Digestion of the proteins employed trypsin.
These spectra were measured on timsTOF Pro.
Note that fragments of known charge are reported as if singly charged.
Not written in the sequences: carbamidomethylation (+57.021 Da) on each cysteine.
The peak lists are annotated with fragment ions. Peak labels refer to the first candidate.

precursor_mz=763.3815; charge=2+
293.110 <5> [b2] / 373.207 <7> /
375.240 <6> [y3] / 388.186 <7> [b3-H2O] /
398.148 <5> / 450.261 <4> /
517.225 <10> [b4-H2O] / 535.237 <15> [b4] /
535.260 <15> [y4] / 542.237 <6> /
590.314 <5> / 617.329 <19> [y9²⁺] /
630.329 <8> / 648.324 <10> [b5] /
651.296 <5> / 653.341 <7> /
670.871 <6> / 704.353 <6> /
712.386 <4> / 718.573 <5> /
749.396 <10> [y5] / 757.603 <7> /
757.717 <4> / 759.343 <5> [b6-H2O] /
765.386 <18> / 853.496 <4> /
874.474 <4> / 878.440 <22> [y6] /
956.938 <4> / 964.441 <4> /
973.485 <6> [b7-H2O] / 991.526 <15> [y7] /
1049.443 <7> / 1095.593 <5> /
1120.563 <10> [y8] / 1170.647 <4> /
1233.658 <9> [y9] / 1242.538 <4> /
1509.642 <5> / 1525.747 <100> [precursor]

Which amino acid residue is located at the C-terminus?
R = arginine.

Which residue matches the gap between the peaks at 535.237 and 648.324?
The observed gap, 113.087, agrees with the residue mass of leucine or isoleucine (L/I), 113.084.

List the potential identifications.
EYLELEK(+86.04)CLSR (high)

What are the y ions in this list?
y3, y4, y5, y6, y7, y8 and y9.

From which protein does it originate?
Protein HEXIM1 (Hexim1, Q8R409), residues 287 to 297.

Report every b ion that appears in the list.
b2, b4 and b5.

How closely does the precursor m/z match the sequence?
The theoretical value, m/z 763.3820, yields a relative error of -0.6 ppm.